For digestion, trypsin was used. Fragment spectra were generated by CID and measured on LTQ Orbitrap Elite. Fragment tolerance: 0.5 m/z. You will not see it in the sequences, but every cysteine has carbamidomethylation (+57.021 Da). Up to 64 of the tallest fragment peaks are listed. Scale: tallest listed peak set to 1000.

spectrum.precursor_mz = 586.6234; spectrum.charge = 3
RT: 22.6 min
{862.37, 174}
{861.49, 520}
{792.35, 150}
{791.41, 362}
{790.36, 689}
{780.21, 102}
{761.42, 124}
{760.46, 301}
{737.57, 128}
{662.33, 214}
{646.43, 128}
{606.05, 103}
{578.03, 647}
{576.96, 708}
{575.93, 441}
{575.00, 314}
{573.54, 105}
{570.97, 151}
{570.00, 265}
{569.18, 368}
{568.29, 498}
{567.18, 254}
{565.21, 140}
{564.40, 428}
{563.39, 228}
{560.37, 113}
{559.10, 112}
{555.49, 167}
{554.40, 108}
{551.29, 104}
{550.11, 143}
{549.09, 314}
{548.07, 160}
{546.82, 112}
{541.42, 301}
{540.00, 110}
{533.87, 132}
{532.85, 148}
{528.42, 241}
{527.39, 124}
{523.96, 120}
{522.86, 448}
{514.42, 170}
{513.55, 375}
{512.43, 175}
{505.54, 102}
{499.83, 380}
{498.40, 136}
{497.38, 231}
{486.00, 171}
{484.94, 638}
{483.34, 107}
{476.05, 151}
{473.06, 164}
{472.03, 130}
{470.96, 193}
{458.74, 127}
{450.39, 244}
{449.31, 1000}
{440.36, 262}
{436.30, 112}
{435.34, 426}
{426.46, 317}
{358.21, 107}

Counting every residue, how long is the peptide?
16 residues long.

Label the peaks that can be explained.
449.31 (y_4), 662.33 (y_6 +NV), 790.36 (y_8 +GA), 861.49 (y_9 +A), 499.83 (y_10^2 +H), 573.54 (y_11^2 +F), 737.57 (y_14^2 +GTK(ac)), 760.46 (b_6), 484.94 (b_8^2 +HA), 513.55 (b_9^2 +G), 549.09 (b_10^2 +A), 606.05 (b_11^2 +N), 450.39 (y_4 M+1), 761.42 (b_6 M+1), 791.41 (y_8 M+1), 862.37 (y_9 M+1)

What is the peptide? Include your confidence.
QRGTK(ac)FHAGANVGCGR (very high, 98%)

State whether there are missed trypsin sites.
1 altogether: after R2.